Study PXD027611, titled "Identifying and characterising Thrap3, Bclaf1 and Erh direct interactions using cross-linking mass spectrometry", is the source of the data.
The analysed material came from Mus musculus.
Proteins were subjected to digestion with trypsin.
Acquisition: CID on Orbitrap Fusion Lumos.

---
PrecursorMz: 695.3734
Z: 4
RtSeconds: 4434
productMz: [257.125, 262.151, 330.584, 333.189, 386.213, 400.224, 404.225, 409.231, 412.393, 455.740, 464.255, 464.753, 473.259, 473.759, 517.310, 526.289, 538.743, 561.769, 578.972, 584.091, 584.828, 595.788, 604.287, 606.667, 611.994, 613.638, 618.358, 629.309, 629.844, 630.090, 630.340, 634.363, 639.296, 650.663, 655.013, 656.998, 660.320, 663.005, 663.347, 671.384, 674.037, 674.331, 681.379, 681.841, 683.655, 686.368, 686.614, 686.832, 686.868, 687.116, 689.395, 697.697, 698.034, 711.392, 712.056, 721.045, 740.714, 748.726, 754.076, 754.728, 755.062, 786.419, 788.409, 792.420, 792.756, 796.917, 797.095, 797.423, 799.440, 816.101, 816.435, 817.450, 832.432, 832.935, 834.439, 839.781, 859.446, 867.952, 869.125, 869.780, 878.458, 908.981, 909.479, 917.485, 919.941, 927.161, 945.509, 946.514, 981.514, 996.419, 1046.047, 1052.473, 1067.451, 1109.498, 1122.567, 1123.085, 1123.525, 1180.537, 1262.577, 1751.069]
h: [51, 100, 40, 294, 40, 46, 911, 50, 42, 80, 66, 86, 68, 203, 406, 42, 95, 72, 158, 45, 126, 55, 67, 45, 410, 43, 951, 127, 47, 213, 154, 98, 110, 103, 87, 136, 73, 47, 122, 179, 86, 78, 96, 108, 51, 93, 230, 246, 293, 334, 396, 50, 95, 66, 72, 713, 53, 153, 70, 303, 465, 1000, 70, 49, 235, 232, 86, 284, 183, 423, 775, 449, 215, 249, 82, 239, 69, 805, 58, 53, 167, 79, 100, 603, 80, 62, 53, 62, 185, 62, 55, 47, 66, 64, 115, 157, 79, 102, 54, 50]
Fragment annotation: [(262.151, "y2"), (333.189, "y3"), (404.225, "y4"), (517.310, "y5"), (618.358, "y6"), (689.395, "y7"), (817.450, "y8"), (409.231, "y8++"), (945.509, "y9"), (473.259, "y9++"), (629.309, "b5"), (796.917, "b14++"), (832.432, "b15++"), (867.952, "b16++"), (917.485, "b17++"), (981.514, "b18++"), (386.213, "y4-H2O"), (671.384, "y7-H2O"), (799.440, "y8-H2O"), (400.224, "y8-H2O++"), (464.255, "y9-H2O++"), (584.828, "y12-H2O++"), (859.446, "b16-NH3++"), (908.981, "b17-NH3++"), (797.423, "b14++ M+1"), (832.935, "b15++ M+1"), (909.479, "b17-NH3++ M+1"), (946.514, "y9 M+1")]
Possible identities:
#1 MLQQQLSNAQLHSLAAVQQATIAASR: high, 90%
Calculated mass: 2777.4606 Da; Precursor mass error: +1.4 ppm; Bond coverage: 12 of 25; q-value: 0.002; Source protein: Polyhomeotic-like protein 1 (Phc1, Q64028); Position in protein: 57-82; Observed mass: 2777.464 Da; Termini: one end was not made by the enzyme; Stretches of unproven order: M1-Q5, L6-L14, S25-R26